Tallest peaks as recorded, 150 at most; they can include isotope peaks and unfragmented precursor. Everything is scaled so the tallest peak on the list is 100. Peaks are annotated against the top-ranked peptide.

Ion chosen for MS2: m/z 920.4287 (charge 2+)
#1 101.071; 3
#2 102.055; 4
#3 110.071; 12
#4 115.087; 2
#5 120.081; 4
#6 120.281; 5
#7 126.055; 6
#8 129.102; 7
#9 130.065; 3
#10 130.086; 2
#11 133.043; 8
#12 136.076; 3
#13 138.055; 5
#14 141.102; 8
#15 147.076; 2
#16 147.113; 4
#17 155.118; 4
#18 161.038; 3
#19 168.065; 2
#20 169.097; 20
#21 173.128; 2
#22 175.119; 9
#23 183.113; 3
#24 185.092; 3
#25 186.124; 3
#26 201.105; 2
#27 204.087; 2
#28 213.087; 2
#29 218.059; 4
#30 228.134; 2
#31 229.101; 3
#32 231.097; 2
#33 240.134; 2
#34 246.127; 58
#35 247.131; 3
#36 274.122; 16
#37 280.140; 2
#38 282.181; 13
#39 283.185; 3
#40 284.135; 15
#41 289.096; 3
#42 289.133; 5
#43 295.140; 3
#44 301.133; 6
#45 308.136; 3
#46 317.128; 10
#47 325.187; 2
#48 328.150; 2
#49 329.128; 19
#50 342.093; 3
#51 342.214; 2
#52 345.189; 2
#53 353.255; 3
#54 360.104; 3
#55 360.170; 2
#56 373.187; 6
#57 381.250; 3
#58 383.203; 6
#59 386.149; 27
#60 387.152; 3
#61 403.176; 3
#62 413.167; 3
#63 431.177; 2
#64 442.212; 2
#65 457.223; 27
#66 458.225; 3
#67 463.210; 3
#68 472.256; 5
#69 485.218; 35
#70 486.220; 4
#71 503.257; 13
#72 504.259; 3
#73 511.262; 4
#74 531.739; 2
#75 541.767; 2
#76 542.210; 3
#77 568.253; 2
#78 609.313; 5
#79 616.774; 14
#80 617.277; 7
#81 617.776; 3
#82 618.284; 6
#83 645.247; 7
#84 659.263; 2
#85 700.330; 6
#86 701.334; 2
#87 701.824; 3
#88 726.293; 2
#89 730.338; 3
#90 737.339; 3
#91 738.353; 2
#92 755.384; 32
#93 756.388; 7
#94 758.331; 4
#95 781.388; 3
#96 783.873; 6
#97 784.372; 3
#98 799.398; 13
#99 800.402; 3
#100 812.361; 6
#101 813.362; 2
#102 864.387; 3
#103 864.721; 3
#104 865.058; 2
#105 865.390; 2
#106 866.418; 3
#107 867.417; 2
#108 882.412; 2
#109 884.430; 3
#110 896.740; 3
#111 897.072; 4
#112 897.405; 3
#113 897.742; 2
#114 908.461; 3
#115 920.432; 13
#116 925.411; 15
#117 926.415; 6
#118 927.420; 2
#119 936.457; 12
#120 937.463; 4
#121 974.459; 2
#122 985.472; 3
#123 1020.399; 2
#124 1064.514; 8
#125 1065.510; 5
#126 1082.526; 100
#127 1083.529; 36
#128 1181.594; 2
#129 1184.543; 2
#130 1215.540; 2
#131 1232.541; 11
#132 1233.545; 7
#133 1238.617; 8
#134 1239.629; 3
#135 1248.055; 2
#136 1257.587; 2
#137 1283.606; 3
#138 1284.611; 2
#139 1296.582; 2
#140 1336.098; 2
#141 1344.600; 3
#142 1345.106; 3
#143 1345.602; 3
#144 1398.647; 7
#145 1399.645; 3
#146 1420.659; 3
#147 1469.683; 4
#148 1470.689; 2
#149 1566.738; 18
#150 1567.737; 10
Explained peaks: immonium Q at 101.071, immonium E at 102.055, immonium H at 110.071, immonium F at 120.081, a(1) at 133.043, int PA-CO at 141.102, y(1) at 147.076, int PA at 169.097, int TE-H2O at 213.087, int C(+57.02)G at 218.059, int QV at 228.134, int TE at 231.097, a(2) at 246.127, a(2) isotope at 247.131, b(2) at 274.122, int IPA at 282.181, int IPA isotope at 283.185, y(2) at 284.135, int AC(+57.02)G at 289.096, int C(+57.02)GV at 317.128, int PTE at 328.150, int PAC(+57.02) at 329.128, int PFQ at 373.187, y(3) at 383.203, int PAC(+57.02)G at 386.149, int PAC(+57.02)G isotope at 387.152, b(4) at 442.212, int PFQV at 472.256, int PAC(+57.02)GV at 485.218, int PAC(+57.02)GV isotope at 486.220, y(4) at 511.262, y(9)++ at 541.767, int PFQVH at 609.313, b(6) at 659.263, int PTEPFQ at 700.330, int PTEPFQ isotope at 701.334, a(7) at 730.338, y(6)-NH3 at 738.353, y(6) at 755.384, y(6) isotope at 756.388, b(7) at 758.331, y(14)++ at 783.873, y(14)++ isotope at 784.372, y(7)-H2O at 866.418, y(7)-H2O isotope at 867.417, y(7) at 884.430, precursor++ at 920.432, y(8) at 985.472, y(9)-H2O at 1064.514, y(9)-H2O isotope at 1065.510, y(9) at 1082.526, y(9) isotope at 1083.529, y(10) at 1181.594, y(11) at 1238.617, y(11) isotope at 1239.629, y(12) at 1398.647, y(12) isotope at 1399.645, y(13) at 1469.683, y(13) isotope at 1470.689, y(14) at 1566.738, y(14) isotope at 1567.737
Suggested sequence: C(+57.02)IPAC(+57.02)GVPTEPFQVHQ
Est. probability: 99%
Molecular formula: C80H122N22O24S2
Matched intensity: 62%
Protein's organism: Mus musculus
Neutral mass: 1838.843 Da
Specificity: one end was not made by the enzyme
Order taken from the database: C1-I2, P11-F12

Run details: Organism: Mus musculus. Aged female mice were fed a high-fat diet with angiotensin II infusion to model HFpEF, then treated with semaglutide, vehicle or pair feeding, and compared with chow controls. Left ventricle and plasma proteomes were measured. Sample conditions: material: blood plasma. Proteins were proteolysed with trypsin. The fragmentation method was HCD.